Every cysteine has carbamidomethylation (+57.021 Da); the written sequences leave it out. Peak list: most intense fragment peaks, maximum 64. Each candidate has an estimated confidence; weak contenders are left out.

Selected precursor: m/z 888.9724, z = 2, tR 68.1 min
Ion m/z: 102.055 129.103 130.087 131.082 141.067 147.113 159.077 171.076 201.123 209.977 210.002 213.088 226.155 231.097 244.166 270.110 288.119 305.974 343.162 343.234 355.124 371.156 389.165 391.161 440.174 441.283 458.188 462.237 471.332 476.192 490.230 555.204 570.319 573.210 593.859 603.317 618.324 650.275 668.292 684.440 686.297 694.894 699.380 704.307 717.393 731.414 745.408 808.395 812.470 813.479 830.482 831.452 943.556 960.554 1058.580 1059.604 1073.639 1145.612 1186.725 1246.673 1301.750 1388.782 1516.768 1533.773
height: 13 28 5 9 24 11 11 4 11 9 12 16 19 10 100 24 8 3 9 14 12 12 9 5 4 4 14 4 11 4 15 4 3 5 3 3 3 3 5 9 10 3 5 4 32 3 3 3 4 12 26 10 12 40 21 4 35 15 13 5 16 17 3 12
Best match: GTETSDLIFENVKVPK (firm, 99%)
Modifications: none | Formula: C79H129N19O27 | Mass error: -0.2 ppm | Explained intensity: 72% | Backbone bonds with an ion: 13 of 15 | Taxon: Clostridioides difficile | Order not shown by the fragments: G1-T2, N11-V12
Identified fragments:
y1 147.113
y2 244.166
y3 343.234
y4 471.332
y6 684.440
y7 813.479
y8 960.554
y9 1073.639
y10 1186.725
y10(2+) 593.859
y11 1301.750
y12 1388.782
y12(2+) 694.894
y13(2+) 745.408
b2 159.077
b3 288.119
b4 389.165
b5 476.192
b7 704.307
b14 1533.773
y1-H2O 129.103
y1-NH3 130.087
y2-H2O 226.155
b2-H2O 141.067
b3-H2O 270.110
b4-H2O 371.156
b5-H2O 458.188
b6-H2O 573.210
b7-H2O 686.297
b14-NH3 1516.768
a2 131.082
internal TE-H2O 213.088
internal TE 231.097
internal ENV 343.162
internal FEN 391.161
internal NVKV 441.283
internal FENV 490.230
immonium E 102.055

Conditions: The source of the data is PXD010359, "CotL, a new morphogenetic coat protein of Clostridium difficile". The sample analysed here came from Clostridioides difficile 630. Proteolysis was carried out with trypsin. The spectra come from Q Exactive HF, and fragmentation was by HCD.